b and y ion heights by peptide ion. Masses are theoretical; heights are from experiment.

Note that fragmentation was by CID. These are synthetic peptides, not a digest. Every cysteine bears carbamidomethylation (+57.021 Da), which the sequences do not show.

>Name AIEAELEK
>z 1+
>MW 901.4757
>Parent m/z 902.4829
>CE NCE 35
Mass|I(rel) [%]|Annotation
276.155|4|y2
314.171|37|b3
385.208|22|b4
389.239|57|y3
514.251|100|b5
518.282|28|y4
589.319|95|y5
627.335|60|b6
718.362|53|y6
756.377|40|b7
831.446|3|y7
$$$$

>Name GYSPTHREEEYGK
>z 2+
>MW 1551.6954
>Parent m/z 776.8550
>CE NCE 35
Mass|I(rel) [%]|Annotation
308.124|7|b3
367.198|47|y3
405.177|7|b4
455.717|2|y7^2+
496.240|27|y4
506.225|2|b5
524.246|10|y8^2+
529.239|12|b9^2+
593.760|22|b10^2+
623.297|100|y10^2+
625.283|22|y5
643.283|12|b6
666.813|69|y11^2+
675.291|54|b11^2+
703.802|54|b12^2+
754.325|36|y6
799.385|10|b7
910.427|31|y7
928.427|32|b8
1047.485|20|y8
1057.470|41|b9
1148.533|7|y9
1186.512|71|b10
1245.586|15|y10
1332.618|7|y11
1349.576|36|b11
1406.597|10|b12
$$$$

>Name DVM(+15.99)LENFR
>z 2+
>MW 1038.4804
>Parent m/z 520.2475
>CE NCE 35
Mass|I(rel) [%]|Annotation
175.119|6|y1
215.103|10|b2
283.140|2|y4^2+
322.187|12|y2
362.138|32|b3
413.200|100|y6^2+
436.230|27|y3
462.734|18|y7^2+
475.222|21|b4
565.273|41|y4
604.265|19|b5
678.357|55|y5
718.308|6|b6
825.392|52|y6
865.376|4|b7
$$$$

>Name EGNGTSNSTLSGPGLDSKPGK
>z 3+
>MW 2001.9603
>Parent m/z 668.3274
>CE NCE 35
Mass|I(rel) [%]|Annotation
301.187|7|y3
316.174|3|y6^2+
449.753|7|y9^2+
478.264|14|y10^2+
516.314|7|y5
521.780|14|y11^2+
578.322|7|y12^2+
628.846|7|y13^2+
631.341|7|y6
660.258|10|b7
729.383|28|y15^2+
772.899|100|y16^2+
823.423|14|y17^2+
851.934|31|y18^2+
908.955|7|y19^2+
$$$$

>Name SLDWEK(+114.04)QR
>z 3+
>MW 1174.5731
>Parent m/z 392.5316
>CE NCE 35
Mass|I(rel) [%]|Annotation
175.119|2|y1
201.123|15|b2
273.161|7|y3^2+
303.178|8|y2
316.150|5|b3
337.683|3|y4^2+
430.722|23|y5^2+
437.209|3|b6^2+
488.236|100|y6^2+
502.230|1|b4
545.315|10|y3
631.272|1|b5
674.358|5|y4
$$$$

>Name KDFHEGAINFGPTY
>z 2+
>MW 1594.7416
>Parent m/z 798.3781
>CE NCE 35
Mass|I(rel) [%]|Annotation
244.129|2|b2
283.129|5|y2
380.182|21|y3
391.198|2|b3
437.203|19|y4
528.257|15|b4
580.280|3|b10^2+
584.271|17|y5
608.791|3|b11^2+
657.299|33|b5
676.817|5|y12^2+
698.314|40|y6
707.841|100|b13^2+
714.321|6|b6
734.331|6|y13^2+
785.358|20|b7
811.398|7|y7
882.436|2|y8
898.442|59|b8
939.457|12|y9
1012.485|28|b9
1068.500|13|y10
1159.553|39|b10
1205.559|5|y11
1216.575|33|b11
1352.627|10|y12
1467.654|4|y13
$$$$